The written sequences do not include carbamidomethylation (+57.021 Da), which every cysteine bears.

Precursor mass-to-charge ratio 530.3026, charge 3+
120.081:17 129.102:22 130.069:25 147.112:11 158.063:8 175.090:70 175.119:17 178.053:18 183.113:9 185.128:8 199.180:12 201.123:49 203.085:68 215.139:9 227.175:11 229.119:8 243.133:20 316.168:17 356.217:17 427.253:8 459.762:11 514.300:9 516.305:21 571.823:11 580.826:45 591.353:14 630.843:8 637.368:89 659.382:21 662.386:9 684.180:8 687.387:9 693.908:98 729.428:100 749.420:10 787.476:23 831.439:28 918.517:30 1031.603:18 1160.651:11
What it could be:
1. MAILQ[+0.9840]IMKELNKR, probability 99%
Mods: deamidation on Q5 | Elemental formula: C69H125N19O19S2 | Calculated monoisotopic mass: 1587.8841 Da | Mass error: +1.2 ppm | Matched intensity: 74% | Cleavages seen: 9 of 12 | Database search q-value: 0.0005 | Protein: Transcription intermediary factor 1-beta (TRIM28, Q13263) | Location: 297-309 | Taxon: Homo sapiens
Explained peaks: y(1) at 175.119, y(5) at 659.382, y(6) at 787.476, y(7) at 918.517, y(7)²⁺ at 459.762, y(8) at 1031.603, y(8)²⁺ at 516.305, y(9) at 1160.651, y(9)²⁺ at 580.826, y(10)²⁺ at 637.368, y(11)²⁺ at 693.908, y(12)²⁺ at 729.428, b(2) at 203.085, b(3) at 316.168, y(9)-H2O²⁺ at 571.823, a(2) at 175.090, int(AI) at 185.128, int(IL-CO) at 199.180, int(LQ[+0.9840]-CO) at 215.139, int(IL) at 227.175, int(LQ[+0.9840]) at 243.133, int(ILQ[+0.9840]) at 356.217, int(AILQ[+0.9840]) at 427.253

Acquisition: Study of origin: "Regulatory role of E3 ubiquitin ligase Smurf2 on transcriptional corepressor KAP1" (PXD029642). Species of origin: Homo sapiens. Experimental condition: strain: HEK293T; material: cells; genotype: FLAG-KAP1 overexpression. The digest was prepared with trypsin. Measured on Q Exactive (HCD).